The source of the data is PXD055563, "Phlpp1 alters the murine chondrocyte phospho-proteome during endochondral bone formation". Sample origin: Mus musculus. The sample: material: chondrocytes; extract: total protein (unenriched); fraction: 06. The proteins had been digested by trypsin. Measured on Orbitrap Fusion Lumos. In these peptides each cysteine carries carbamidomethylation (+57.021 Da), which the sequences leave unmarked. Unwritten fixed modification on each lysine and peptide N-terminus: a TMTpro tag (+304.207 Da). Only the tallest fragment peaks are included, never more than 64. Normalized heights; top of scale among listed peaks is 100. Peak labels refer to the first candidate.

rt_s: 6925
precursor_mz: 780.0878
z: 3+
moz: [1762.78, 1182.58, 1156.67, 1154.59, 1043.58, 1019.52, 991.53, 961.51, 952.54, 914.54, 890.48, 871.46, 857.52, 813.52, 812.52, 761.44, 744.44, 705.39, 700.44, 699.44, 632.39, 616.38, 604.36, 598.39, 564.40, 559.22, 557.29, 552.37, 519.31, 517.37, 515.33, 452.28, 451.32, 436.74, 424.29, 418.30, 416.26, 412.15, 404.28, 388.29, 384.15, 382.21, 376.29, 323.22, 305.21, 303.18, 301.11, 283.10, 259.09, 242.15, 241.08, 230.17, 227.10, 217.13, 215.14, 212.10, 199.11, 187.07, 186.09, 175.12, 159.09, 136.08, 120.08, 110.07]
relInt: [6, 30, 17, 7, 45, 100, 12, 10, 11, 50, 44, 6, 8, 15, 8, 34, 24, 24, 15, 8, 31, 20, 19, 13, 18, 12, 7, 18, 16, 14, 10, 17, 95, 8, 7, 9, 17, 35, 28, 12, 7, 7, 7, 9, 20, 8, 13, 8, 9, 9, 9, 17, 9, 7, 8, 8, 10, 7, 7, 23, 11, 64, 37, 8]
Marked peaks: 175.12 y1 +R, 303.18 y2 +Q, 416.26 y3 +I, 515.33 y4 +V, 616.38 y5 +T, 744.44 y6 +Q, 857.52 y7 +L, 914.54 y8 +G, 1043.58 y9 +E, 1156.67 y10 +I, 404.28 b1 +V, 517.37 b2 +L, 632.39 b3 +D, 761.44 b4 +E, 890.48 b5 +E, 1019.52 b6 +E, 1182.58 b7 +Y, 376.29 a1, 991.53 a6, 1154.59 a7, 187.07 EG internal, 241.08 EE-H2O internal, 242.15 LQ internal, 259.09 EE internal, 136.08 Y immonium, 305.21 tag ion
Interpretation: VLDEEEYIEGLQTVIQR (prob. 0.99)
Explained intensity: 54%
Backbone bonds with an ion: 16 of 16
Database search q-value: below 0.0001
Protein's organism: Mus musculus